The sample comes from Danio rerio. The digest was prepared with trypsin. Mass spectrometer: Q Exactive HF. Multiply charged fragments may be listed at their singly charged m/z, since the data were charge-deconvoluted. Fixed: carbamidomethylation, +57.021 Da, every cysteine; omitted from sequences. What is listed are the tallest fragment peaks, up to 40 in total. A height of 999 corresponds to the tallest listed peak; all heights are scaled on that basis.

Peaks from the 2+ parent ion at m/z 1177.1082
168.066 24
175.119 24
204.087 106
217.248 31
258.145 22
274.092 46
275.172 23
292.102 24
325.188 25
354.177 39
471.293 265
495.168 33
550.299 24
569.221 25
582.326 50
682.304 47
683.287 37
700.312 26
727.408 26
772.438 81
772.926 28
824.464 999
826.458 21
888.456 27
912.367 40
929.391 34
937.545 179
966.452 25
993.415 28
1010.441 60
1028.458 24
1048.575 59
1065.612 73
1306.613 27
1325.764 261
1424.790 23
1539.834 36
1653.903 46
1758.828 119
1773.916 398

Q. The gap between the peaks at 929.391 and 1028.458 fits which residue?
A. The gap comes to 99.067. The residue that fits is valine (V), residue mass 99.068.

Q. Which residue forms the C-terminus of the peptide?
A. Lysine (K).

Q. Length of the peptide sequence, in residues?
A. Number of residues: 21.

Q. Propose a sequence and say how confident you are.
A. EVEDNLNDVFLQIPGAQPVQK [0.99]

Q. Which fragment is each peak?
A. 258.145 (y2-NH3), 275.172 (y2), 325.188 (internal-QPV), 354.177 (internal-PGAQ), 471.293 (y4), 550.299 (internal-PGAQPV), 569.221 (b5-H2O), 582.326 (y5-NH3), 682.304 (b6-H2O), 683.287 (b6-NH3), 700.312 (b6), 727.408 (y7), 824.464 (y8), 912.367 (b8-NH3), 929.391 (b8), 937.545 (y9), 1010.441 (b9-H2O), 1028.458 (b9), 1048.575 (y10-NH3), 1065.612 (y10), 1325.764 (y12), 1539.834 (y14), 1653.903 (y15)

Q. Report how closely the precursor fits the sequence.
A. Against the calculated m/z of 1177.1053, the error is +2.4 ppm.

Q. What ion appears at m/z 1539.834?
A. Ion: y14. m/z: 1539.834. Corresponds to the last 14 residues (DVFLQIPGAQPVQK), charge 1+.